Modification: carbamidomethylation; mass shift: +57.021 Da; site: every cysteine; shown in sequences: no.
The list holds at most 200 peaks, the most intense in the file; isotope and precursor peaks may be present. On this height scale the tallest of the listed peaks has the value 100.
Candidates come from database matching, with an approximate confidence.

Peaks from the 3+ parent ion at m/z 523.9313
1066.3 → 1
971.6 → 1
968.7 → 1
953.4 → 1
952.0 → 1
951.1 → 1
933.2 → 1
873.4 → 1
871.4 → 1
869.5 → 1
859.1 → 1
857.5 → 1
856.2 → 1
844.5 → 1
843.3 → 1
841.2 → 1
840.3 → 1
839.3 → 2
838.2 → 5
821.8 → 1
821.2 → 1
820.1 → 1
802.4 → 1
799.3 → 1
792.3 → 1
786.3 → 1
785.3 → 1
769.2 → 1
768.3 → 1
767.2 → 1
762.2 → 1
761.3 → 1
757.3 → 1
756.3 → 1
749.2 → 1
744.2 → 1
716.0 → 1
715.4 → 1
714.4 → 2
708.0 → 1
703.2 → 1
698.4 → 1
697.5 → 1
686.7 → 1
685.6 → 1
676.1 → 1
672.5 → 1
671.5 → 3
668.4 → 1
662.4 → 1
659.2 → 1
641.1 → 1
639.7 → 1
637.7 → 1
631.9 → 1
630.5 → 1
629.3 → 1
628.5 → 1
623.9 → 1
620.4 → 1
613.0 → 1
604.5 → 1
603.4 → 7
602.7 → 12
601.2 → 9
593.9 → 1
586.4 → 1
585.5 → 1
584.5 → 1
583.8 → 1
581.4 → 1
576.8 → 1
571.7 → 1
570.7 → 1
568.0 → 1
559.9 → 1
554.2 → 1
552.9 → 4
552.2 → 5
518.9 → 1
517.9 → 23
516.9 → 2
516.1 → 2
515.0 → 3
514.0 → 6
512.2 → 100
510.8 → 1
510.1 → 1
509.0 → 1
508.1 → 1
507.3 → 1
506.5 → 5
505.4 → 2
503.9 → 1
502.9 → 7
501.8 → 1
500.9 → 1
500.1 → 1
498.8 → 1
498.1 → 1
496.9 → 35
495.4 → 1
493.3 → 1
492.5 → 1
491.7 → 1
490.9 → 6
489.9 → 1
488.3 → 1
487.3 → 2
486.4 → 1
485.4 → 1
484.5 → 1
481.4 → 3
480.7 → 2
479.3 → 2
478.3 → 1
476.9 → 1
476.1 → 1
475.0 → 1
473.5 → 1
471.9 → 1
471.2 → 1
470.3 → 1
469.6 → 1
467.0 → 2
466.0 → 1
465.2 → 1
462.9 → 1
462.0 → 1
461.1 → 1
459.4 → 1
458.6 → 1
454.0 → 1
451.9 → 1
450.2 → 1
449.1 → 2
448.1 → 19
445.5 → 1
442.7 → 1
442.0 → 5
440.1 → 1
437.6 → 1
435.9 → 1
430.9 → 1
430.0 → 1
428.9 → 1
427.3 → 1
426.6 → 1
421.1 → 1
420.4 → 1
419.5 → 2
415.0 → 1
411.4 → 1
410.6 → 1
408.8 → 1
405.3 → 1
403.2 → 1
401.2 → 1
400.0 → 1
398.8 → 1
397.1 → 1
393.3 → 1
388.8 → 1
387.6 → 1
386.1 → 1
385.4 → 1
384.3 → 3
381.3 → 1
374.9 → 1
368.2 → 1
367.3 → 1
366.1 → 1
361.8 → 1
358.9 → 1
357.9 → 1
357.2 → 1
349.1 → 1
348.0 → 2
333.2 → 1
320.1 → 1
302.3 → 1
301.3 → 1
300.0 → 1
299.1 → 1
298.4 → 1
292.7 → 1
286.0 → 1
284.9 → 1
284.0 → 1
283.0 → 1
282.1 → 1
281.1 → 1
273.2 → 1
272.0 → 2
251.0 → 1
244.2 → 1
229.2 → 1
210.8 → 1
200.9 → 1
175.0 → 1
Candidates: {"EVHTGNM[+15.9949]AINSKPR": 0.99}
Theoretical neutral mass: 1568.7729 Da
Bond coverage: 4 of 13
Protein: 2-methyl-1,2-propanediol dehydrogenase (mpdB, A0A2P4RMC6)
Position in protein: 174-187
Measured neutral mass: 1568.772 Da
Residues whose order the peaks leave open: E1-V2, G5-I9, N10-R14
Ion assignments: b3-H2O 348.0 | y12³⁺ 448.1 | precursor-H2O³⁺ 517.9 | y10²⁺ 552.2 | y5 601.2 | y11²⁺ 602.7 | y12²⁺ 671.5

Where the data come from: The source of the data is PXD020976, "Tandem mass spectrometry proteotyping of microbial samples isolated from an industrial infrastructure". Cleavage enzyme: trypsin. Instrument of acquisition: LTQ Orbitrap. Low-resolution MS/MS; allow 0.5 m/z on fragment masses.